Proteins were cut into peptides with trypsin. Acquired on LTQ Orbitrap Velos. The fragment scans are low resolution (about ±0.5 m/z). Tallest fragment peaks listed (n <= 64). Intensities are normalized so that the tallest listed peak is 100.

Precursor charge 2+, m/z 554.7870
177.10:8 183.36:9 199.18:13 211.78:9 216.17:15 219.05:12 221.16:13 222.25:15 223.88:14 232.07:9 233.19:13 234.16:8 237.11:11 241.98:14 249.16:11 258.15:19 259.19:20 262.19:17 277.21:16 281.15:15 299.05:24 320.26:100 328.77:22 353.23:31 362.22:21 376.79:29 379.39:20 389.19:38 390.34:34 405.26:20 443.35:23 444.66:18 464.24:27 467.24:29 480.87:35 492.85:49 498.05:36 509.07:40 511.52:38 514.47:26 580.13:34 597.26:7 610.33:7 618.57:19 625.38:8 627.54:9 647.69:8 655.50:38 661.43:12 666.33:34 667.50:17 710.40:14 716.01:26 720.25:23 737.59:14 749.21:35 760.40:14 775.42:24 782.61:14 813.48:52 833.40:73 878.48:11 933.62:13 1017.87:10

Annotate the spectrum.
389.19 → y3
666.33 → y5
813.48 → y6
443.35 → b4
720.25 → b6
833.40 → b7
258.15 → y2-H2O
259.19 → y2-NH3
667.50 → y5 M+1

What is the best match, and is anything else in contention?
(-17.03)-QAIFNYLEK (90%)

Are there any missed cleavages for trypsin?
There are none.

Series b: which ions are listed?
b4, b6 and b7.

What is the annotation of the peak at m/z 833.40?
What appears at m/z 833.40 is b7, namely the first 7 residues (QAIFNYL), charge 1+.